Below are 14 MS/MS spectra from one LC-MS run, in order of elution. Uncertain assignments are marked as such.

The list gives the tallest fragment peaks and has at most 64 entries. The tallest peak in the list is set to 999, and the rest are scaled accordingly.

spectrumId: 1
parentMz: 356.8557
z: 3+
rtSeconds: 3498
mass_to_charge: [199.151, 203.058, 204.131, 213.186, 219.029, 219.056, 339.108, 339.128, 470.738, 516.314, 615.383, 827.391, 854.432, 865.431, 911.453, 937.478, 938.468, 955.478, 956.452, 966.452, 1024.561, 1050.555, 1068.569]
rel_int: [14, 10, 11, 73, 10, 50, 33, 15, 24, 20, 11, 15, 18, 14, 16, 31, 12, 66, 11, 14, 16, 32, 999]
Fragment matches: {"204.131": "y2", "854.432": "y8", "955.478": "y9", "865.431": "b8", "937.478": "y9-H2O", "938.468": "y9-NH3"}
Top hit: LTLSALIDGK plus a calcium ion in place of two protons (+37.947 Da), site not determined (prob. 0.35); or other (prob. 0.65)

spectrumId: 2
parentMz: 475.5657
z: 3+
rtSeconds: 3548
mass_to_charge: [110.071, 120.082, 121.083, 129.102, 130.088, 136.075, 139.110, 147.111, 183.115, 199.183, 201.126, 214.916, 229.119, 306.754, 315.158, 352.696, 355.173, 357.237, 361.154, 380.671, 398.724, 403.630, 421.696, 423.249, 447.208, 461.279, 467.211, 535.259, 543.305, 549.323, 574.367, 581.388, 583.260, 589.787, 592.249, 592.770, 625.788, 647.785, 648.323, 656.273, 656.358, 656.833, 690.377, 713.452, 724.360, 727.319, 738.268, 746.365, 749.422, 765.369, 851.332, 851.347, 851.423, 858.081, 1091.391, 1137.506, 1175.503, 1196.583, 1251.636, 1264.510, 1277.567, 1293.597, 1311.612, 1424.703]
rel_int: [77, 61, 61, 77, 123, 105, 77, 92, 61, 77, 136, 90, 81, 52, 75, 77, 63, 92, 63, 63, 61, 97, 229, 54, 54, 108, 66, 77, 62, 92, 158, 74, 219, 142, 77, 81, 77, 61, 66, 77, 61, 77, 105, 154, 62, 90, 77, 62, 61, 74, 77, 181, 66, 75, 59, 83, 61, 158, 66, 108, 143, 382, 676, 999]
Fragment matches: {"147.111": "y1", "461.279": "y4", "574.367": "y5", "727.319": "y6", "1196.583": "y10", "1311.612": "y11", "229.119": "b2", "851.347": "b7", "129.102": "y1-H2O", "130.088": "y1-NH3", "589.787": "y10-H2O^2", "1293.597": "y11-H2O", "647.785": "y11-NH3^2", "201.126": "a2", "1424.703": "precursor"}
Top hit: LDELNIDISNIK plus a calcium ion in place of two protons (+37.947 Da), site not determined (prob. 0.90)

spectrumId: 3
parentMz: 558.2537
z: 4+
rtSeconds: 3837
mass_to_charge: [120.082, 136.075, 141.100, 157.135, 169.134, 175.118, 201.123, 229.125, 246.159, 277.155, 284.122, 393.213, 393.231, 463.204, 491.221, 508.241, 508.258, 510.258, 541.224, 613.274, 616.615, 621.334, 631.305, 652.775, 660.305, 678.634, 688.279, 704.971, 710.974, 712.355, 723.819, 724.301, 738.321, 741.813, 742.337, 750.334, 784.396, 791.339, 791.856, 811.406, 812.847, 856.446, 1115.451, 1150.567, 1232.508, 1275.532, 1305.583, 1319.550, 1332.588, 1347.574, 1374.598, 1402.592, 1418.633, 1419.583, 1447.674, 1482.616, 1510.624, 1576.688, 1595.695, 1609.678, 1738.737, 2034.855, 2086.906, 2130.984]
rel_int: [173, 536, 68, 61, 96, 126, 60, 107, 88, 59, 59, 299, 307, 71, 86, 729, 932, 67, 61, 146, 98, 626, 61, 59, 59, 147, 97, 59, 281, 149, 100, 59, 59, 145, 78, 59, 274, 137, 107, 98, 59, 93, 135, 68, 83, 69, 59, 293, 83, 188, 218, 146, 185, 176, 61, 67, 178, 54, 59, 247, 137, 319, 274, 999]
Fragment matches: none
Top hit: unassigned

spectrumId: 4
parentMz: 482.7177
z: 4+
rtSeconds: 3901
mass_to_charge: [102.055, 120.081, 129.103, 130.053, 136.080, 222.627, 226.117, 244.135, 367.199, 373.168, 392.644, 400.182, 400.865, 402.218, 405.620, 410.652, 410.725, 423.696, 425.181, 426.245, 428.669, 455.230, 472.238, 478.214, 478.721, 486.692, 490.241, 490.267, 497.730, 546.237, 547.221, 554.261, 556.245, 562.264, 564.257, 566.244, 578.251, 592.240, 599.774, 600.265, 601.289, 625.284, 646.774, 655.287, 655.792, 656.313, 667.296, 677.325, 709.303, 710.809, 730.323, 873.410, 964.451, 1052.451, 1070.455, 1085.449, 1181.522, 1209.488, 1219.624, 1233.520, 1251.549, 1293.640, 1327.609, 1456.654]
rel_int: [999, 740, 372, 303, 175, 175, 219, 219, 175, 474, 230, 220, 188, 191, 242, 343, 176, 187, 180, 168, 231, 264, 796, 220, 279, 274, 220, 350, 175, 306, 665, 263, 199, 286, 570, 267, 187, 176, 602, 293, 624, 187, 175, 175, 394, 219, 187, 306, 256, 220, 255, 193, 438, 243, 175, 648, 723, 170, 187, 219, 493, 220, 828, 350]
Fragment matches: {"677.325": "y5", "486.692": "y7^2", "1085.449": "y8", "599.774": "y9^2", "1327.609": "y10", "1456.654": "y11", "373.168": "b3", "472.238": "b4", "601.289": "b5", "730.323": "b6", "1251.549": "b10", "129.103": "y1-H2O", "546.237": "y4-H2O", "547.221": "y4-NH3", "1181.522": "y9-NH3", "655.287": "y10-H2O^2", "655.792": "y10-NH3^2", "226.117": "b2-H2O", "1233.520": "b10-H2O", "478.214": "precursor-H2O^4", "102.055": "Imm-E"}
Top hit: DKEVEELLQEIQC[Carbamidomethyl]EK + a potassium ion in place of a proton (+37.956 Da) (site open) (prob. 0.90)

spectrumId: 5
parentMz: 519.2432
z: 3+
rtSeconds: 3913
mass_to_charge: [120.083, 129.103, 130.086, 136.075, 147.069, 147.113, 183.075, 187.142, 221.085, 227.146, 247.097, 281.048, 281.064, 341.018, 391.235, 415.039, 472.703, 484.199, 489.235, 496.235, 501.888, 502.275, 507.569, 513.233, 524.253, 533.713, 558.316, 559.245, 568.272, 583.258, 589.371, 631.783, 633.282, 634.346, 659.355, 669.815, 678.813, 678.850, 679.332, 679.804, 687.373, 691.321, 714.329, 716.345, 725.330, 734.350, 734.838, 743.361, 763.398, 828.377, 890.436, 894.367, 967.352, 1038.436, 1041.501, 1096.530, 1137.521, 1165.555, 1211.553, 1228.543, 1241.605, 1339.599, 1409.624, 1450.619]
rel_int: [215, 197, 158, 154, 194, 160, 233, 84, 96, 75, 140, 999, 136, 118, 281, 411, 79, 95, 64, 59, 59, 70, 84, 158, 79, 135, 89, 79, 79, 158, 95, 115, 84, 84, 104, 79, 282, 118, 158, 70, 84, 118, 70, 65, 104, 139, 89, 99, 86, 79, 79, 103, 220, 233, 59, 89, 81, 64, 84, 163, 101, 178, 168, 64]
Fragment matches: {"147.113": "y1", "391.235": "y3", "589.371": "y5", "1241.605": "y11", "678.813": "y12^2", "967.352": "b9", "1409.624": "b13", "129.103": "y1-H2O", "130.086": "y1-NH3", "687.373": "y6-NH3", "1339.599": "y12-NH3", "669.815": "y12-H2O^2", "734.350": "y13-NH3^2", "183.075": "b2-NH3", "120.083": "Imm-F"}
Top hit: AQDEGLLSDVVPFK with a calcium ion in place of two protons (+37.947 Da); the site is not settled (prob. 0.40); or other (prob. 0.60)

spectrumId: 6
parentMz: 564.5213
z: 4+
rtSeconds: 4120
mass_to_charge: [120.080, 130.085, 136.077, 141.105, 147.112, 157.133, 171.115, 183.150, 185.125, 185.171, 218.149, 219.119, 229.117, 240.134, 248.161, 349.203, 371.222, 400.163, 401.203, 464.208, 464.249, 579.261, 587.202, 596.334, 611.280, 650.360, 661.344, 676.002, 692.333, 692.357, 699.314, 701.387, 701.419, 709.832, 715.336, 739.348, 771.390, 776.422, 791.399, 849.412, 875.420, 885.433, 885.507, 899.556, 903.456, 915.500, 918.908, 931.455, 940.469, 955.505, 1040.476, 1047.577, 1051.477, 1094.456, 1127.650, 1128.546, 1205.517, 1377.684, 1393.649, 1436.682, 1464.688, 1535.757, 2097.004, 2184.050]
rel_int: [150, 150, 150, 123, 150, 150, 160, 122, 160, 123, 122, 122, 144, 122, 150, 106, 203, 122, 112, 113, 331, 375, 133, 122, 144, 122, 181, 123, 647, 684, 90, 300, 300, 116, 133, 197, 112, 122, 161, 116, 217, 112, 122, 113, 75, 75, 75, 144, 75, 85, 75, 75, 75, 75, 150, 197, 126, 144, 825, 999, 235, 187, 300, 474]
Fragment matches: {"147.112": "y1", "248.161": "y2", "349.203": "y3", "579.261": "y5", "692.357": "y6", "791.399": "y7", "2097.004": "y19", "2184.050": "y20", "1393.649": "b13", "1464.688": "b14", "130.085": "y1-NH3", "931.455": "y17-NH3^2", "1436.682": "a14", "120.080": "Imm-F"}
Top hit: ASAFALQEQPVVNAVIDDTTK + a calcium ion in place of two protons (+37.947 Da) (site open) (prob. 0.40); or other (prob. 0.60)

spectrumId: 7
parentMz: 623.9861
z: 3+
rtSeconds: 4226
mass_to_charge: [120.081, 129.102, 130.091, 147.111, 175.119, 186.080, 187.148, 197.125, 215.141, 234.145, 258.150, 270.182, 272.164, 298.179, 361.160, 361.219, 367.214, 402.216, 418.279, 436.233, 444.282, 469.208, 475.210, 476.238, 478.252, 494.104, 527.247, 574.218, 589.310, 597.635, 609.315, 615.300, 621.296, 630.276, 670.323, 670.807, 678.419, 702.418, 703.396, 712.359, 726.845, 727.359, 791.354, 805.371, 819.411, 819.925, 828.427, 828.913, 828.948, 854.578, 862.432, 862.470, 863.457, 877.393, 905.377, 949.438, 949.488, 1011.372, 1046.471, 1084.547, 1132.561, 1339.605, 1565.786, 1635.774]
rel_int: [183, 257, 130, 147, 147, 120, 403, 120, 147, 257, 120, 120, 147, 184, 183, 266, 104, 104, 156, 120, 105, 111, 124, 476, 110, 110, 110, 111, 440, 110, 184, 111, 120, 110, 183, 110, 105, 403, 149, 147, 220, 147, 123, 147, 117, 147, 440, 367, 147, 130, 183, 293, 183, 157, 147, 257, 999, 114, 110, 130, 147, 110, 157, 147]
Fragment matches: {"147.111": "y1", "234.145": "y2", "678.419": "y6", "1132.561": "y10", "615.300": "y11^2", "828.427": "y15^2", "215.141": "b2", "1339.605": "b12", "1565.786": "b14", "129.102": "y1-H2O", "819.411": "y15-H2O^2", "197.125": "b2-H2O", "120.081": "Imm-F"}
Top hit: TLAQLNPESSLFIIASK with a calcium ion in place of two protons (+37.947 Da) (unlocalised) (prob. 0.90)

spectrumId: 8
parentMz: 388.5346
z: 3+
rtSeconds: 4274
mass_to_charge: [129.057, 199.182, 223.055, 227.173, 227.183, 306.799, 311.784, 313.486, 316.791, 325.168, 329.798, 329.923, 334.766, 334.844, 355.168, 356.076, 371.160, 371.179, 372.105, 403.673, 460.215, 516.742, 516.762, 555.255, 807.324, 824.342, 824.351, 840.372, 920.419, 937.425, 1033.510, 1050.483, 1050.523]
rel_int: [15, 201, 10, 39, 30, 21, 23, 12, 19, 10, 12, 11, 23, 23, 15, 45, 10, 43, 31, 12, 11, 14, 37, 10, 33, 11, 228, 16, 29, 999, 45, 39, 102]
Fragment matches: none
Top hit: unassigned

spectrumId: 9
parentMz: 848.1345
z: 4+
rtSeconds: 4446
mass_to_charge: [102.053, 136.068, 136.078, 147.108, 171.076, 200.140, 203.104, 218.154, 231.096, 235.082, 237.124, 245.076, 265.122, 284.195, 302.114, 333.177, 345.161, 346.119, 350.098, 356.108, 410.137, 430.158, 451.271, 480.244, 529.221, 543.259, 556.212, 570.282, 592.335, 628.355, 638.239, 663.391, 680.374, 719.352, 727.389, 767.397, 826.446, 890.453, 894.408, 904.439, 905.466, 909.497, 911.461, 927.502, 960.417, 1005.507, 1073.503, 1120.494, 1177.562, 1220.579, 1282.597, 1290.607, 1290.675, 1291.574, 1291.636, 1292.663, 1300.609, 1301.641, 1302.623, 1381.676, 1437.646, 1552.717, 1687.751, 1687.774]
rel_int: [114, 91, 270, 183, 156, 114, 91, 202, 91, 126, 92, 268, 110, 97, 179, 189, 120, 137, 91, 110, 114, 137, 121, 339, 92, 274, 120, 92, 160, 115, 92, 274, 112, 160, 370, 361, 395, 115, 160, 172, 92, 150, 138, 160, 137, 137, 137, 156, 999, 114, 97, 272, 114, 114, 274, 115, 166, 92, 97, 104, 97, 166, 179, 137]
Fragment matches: {"218.154": "y2", "333.177": "y3", "480.244": "y4", "680.374": "y6", "767.397": "y7", "904.439": "y8", "1005.507": "y9", "1177.562": "y11", "1290.607": "y12", "719.352": "y13^2", "1552.717": "y14", "302.114": "b3", "543.259": "b6", "727.389": "b8", "890.453": "b9", "200.140": "y2-H2O", "826.446": "b9-CH4SO", "1300.609": "b13-CH4SO", "284.195": "GIL internal", "136.078": "Imm-Y"}
Top hit: GPM[Oxidation]AGILAYTEDEVVSM[Carbamidomethyl]DFLGDTHSSIFDAK (prob. 0.50); or GPM[Oxidation]AGILAYTEDE[Carbamidomethyl]VVSMDFLGDTHSSIFDAK (prob. 0.10); or GPM[Oxidation]AGILAYTE[Carbamidomethyl]DEVVSMDFLGDTHSSIFDAK (prob. 0.10); or other (prob. 0.30)

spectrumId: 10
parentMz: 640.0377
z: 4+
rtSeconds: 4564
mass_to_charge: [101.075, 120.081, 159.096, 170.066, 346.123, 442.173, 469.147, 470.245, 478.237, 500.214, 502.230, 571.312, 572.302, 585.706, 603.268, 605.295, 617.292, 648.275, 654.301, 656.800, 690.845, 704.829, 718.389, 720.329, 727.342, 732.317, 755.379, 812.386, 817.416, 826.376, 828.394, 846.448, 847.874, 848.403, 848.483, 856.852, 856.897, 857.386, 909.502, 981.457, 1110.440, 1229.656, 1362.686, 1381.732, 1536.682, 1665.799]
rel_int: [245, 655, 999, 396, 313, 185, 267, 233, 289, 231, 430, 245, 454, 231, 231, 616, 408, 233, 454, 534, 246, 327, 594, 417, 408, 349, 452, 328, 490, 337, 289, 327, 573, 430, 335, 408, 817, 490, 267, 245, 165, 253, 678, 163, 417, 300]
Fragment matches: {"718.389": "y6", "846.448": "y7", "500.214": "y8^2", "656.800": "y11^2", "828.394": "y14^2", "856.897": "y15^2", "1110.440": "y9-H2O", "648.275": "y11-NH3^2", "704.829": "y12-NH3^2", "1536.682": "y13-H2O", "847.874": "y15-H2O^2"}
Top hit: WNTDNTLGTEIAIEDQIC[Carbamidomethyl]QGLK, carrying a calcium ion in place of two protons (+37.947 Da) at an undetermined site (prob. 0.40); or other (prob. 0.60)

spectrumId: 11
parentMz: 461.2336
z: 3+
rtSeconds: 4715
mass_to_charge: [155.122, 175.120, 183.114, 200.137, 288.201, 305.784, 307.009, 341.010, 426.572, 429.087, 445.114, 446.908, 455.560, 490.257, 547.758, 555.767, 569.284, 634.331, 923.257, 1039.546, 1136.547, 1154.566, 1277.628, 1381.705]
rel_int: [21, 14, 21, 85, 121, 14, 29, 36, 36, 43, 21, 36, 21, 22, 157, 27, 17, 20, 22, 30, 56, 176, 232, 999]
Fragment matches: {"175.120": "y1", "288.201": "y2", "1039.546": "y9", "1154.566": "y10", "634.331": "y11^2", "1136.547": "y10-H2O", "569.284": "y10-NH3^2", "200.137": "a2", "455.560": "precursor-NH3^3", "1381.705": "precursor"}
Top hit: NIDLTAIISDLR, carrying a calcium ion in place of two protons (+37.947 Da) at an undetermined site (prob. 0.40); or other (prob. 0.60)

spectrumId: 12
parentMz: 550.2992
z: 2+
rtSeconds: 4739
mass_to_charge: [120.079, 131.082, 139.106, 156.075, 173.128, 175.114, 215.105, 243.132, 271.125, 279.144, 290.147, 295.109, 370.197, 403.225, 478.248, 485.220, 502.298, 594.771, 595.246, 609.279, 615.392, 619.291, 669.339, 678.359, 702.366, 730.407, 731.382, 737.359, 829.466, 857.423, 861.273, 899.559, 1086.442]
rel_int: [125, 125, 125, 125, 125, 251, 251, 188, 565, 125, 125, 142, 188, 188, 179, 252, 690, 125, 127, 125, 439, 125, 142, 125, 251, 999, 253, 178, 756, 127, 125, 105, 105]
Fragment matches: {"290.147": "y2", "403.225": "y3", "502.298": "y4", "615.392": "y5", "730.407": "y6", "829.466": "y7", "271.125": "b2", "370.197": "b3", "485.220": "b4", "243.132": "a2"}
Top hit: [Formyl]-EIVDLVLDR (prob. 0.90)

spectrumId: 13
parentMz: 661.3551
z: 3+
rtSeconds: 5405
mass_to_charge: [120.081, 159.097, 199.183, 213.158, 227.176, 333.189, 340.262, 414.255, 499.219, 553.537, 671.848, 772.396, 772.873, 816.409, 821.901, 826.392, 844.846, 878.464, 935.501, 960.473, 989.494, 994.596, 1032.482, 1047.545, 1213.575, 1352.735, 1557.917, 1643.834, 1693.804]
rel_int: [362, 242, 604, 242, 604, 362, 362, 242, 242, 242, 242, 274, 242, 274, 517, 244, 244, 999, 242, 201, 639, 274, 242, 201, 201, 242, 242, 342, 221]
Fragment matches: {"333.189": "y2", "671.848": "y11^2", "821.901": "y14^2", "878.464": "y15^2", "227.176": "b2", "340.262": "b3", "989.494": "b9", "199.183": "a2", "213.158": "IV internal"}
Top hit: LLIVSNPVDILTYVAWK + a calcium ion in place of two protons (+37.947 Da) (site open) (prob. 0.20); or LIIVSNPVDILTYVAWK + a calcium ion in place of two protons (+37.947 Da) (site open) (prob. 0.20); or other (prob. 0.60)

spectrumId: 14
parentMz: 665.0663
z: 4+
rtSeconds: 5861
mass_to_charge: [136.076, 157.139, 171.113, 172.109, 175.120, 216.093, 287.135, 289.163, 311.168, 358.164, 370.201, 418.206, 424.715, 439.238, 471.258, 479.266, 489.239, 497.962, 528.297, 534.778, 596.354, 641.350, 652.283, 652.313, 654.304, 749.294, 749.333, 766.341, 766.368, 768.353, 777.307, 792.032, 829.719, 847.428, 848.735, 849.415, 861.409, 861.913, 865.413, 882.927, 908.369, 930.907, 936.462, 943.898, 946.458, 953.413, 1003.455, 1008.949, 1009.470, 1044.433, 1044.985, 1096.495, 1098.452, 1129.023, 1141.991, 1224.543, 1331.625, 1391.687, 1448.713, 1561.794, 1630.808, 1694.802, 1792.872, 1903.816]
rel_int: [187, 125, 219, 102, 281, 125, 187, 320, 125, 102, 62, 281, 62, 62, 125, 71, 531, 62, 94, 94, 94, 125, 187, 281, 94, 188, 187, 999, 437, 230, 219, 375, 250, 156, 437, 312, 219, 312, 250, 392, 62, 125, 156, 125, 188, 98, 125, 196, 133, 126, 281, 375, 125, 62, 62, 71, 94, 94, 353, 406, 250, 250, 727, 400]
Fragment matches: {"175.120": "y1", "289.163": "y2", "418.206": "y3", "489.239": "y4", "652.313": "y5", "766.341": "y6", "865.413": "y7", "936.462": "y8", "1096.495": "y9", "1903.816": "y17", "1008.949": "y18^2", "171.113": "b2", "641.350": "b7", "1561.794": "b16", "1792.872": "b18", "749.333": "y6-NH3", "943.898": "y17-NH3^2", "287.135": "ASQ internal", "136.076": "Imm-Y"}
Top hit: IGIASQALGIAQTALDC[Carbamidomethyl]AVNYAENR and a potassium ion in place of a proton (+37.956 Da), position not fixed by the fragments (prob. 0.90)

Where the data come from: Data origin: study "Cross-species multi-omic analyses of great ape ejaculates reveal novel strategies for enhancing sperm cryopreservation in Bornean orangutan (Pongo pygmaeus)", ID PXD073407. The study covers Pan troglodytes and Pongo pygmaeus. Protein cleavage by trypsin. The experiment used Orbitrap Fusion as its mass spectrometer.